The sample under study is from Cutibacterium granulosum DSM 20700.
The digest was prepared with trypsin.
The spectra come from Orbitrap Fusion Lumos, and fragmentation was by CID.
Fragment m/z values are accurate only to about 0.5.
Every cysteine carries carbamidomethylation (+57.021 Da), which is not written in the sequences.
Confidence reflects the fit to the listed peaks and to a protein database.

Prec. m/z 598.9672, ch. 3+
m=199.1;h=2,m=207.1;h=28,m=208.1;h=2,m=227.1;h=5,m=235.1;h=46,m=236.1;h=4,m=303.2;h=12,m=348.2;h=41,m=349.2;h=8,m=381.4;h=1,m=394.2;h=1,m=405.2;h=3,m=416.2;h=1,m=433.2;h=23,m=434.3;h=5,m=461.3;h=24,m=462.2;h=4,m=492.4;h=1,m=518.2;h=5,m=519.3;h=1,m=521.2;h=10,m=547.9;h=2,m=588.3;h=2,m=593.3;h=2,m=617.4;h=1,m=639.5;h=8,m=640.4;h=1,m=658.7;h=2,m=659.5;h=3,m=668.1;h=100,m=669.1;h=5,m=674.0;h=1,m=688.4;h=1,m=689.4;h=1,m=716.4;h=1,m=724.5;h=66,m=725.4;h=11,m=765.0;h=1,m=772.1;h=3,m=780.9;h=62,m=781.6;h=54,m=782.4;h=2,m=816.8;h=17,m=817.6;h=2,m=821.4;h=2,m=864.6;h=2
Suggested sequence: YALIGSQCDVAVHSFK
Estimated confidence: 99%
Formula: C80H123N21O24S
Calculated monoisotopic mass: 1793.8771 Da
Mass error: +1.5 ppm
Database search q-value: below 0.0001
Measured neutral mass: 1793.880 Da
Residues the ladder does not order: G5-S6, Q7-K16
Annotation: 668.1: y12++, 724.5: y13++, 780.9: y14++, 521.2: y14+++, 816.8: y15++, 235.1: b2, 348.2: b3, 461.3: b4, 303.2: b6++, 772.1: y14-H2O++, 207.1: a2, 433.2: a4, 639.5: y11++ or b12++, 593.3: p-H2O+++, 462.2: b4 isotope